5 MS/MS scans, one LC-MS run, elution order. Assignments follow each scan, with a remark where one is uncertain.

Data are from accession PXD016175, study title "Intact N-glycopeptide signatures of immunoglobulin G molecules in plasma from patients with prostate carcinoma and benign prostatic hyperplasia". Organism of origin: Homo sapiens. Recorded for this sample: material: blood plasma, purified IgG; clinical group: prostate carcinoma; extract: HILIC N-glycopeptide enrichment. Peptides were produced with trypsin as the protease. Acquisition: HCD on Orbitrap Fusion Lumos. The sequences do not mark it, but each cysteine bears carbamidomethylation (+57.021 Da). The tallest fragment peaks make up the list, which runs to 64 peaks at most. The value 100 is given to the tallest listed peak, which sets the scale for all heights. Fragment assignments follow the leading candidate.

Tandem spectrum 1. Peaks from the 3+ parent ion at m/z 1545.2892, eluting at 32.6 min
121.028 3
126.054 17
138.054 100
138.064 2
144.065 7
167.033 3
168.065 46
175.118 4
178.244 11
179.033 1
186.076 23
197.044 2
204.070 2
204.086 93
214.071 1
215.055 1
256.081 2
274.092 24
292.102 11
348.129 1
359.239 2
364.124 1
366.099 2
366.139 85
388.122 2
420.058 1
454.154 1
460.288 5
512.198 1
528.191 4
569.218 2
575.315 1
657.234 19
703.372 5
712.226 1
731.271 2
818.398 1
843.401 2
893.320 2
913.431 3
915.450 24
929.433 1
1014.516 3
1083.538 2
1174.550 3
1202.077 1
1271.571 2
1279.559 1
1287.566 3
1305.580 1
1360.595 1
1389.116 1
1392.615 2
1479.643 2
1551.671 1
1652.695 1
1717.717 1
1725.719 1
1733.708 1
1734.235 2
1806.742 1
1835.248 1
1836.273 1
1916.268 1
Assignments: no assignments
Peptide matches: unassigned
Measured neutral mass: 4632.846 Da

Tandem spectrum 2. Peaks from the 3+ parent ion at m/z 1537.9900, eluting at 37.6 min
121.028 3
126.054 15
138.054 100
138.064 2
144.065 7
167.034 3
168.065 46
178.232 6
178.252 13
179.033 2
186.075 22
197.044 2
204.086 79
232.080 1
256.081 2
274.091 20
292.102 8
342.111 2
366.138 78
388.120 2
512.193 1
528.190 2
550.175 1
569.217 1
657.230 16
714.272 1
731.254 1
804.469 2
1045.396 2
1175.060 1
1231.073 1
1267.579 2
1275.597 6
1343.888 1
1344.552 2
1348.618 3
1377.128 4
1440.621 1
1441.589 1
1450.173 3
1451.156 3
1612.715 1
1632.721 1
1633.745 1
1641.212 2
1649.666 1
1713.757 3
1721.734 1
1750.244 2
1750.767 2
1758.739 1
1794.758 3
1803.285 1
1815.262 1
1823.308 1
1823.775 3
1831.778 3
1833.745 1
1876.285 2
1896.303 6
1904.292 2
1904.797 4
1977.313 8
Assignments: no assignments
Peptide matches: unidentified
Measured neutral mass: 4610.948 Da

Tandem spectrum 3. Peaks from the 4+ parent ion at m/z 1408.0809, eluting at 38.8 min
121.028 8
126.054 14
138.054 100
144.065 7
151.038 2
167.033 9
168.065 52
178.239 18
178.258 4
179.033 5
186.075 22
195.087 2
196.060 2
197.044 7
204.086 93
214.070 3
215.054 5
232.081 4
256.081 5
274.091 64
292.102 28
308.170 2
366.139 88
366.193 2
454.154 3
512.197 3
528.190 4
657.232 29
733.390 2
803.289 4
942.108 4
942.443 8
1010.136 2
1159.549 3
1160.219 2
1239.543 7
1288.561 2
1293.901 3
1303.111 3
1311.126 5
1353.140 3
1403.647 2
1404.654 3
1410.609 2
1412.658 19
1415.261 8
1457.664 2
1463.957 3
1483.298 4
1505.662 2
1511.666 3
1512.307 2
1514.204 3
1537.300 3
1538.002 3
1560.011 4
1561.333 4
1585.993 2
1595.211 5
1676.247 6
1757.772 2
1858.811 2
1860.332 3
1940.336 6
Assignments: no assignments
Peptide matches: unknown
Measured neutral mass: 5628.294 Da

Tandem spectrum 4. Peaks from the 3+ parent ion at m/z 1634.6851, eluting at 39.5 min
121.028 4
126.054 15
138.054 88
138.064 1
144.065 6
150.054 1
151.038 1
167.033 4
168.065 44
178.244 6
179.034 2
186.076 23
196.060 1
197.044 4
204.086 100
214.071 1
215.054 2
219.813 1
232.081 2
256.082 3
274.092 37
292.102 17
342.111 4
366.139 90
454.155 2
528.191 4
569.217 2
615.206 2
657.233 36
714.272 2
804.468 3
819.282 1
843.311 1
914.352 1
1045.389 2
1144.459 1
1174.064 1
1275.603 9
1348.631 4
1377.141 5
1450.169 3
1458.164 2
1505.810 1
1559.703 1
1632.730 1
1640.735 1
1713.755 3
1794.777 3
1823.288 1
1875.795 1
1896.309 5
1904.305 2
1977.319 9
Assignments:
| m/z | ion |
|---|---|
| 138.054 | ox HexNAc fragment |
| 144.065 | ox HexNAc fragment |
| 168.065 | ox HexNAc-2H2O |
| 186.076 | ox HexNAc-H2O |
| 204.086 | ox HexNAc |
| 274.092 | ox NeuAc-H2O |
| 292.102 | ox NeuAc |
| 342.111 | y2 |
| 366.139 | ox HexHexNAc |
| 528.191 | ox Hex2HexNAc |
| 615.206 | y5 |
| 657.233 | ox HexHexNAcNeuAc |
| 714.272 | y6 |
| 804.468 | b8 |
| 843.311 | y7 |
| 914.352 | y8 |
| 1045.389 | y9 |
| 1144.459 | y10 |
| 1174.064 | Y0^2 |
| 1275.603 | Y1^2 |
| 1348.631 | Y1+Fuc^2 |
| 1377.141 | Y2^2 |
| 1450.169 | Y2+Fuc^2 |
| 1458.164 | Y3^2 |
Peptide matches:
1) LAGKPTHVN[Glycan:HexNAc5Hex5Fuc1NeuAc2]VSVVMAEVDGTCY with an M+1 precursor - strong
Cleavages seen: 8 of 21; Measured neutral mass: 4901.033 Da (M+1 peak); Order not shown by the fragments: L1-V8, N9-V12, D18-T20, C21-Y22

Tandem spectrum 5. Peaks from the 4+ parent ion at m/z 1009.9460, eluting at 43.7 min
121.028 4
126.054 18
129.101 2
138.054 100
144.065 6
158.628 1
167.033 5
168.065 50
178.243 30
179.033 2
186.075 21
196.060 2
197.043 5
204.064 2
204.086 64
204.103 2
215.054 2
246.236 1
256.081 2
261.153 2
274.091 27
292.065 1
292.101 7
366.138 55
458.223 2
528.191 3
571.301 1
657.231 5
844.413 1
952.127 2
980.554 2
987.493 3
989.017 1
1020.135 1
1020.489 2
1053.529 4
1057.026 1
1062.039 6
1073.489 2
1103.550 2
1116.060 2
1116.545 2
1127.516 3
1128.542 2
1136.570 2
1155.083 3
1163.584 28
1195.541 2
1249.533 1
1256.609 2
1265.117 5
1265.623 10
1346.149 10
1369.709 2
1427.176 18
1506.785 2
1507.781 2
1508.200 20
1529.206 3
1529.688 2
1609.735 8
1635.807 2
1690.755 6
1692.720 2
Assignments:
| m/z | ion |
|---|---|
| 129.101 | y1-18 |
| 138.054 | ox HexNAc fragment |
| 144.065 | ox HexNAc fragment |
| 168.065 | ox HexNAc-2H2O |
| 186.075 | ox HexNAc-H2O |
| 204.086 | ox HexNAc |
| 261.153 | y2 |
| 274.091 | ox NeuAc-H2O |
| 292.101 | ox NeuAc |
| 366.138 | ox HexHexNAc |
| 458.223 | b4 |
| 528.191 | ox Hex2HexNAc |
| 571.301 | b5 |
| 657.231 | ox HexHexNAcNeuAc |
| 980.554 | y8 |
| 989.017 | b17^2 |
| 1062.039 | Y0^2 |
| 1163.584 | Y1^2 |
| 1265.117 | Y2^2 |
| 1265.623 | Y2^2 isotope |
| 1346.149 | Y3^2 |
| 1369.709 | b12 |
| 1427.176 | Y4^2 |
| 1506.785 | b13 |
| 1507.781 | b13 isotope |
| 1508.200 | Y5^2 |
Peptide matches:
1) VDKDLQSLEDILHQVEN[Glycan:HexNAc4Hex5NeuAc1]K - strong
Cleavages seen: 7 of 17; Measured neutral mass: 4035.755 Da; Order not shown by the fragments: V1-D4, Q6-D10, Q14-E16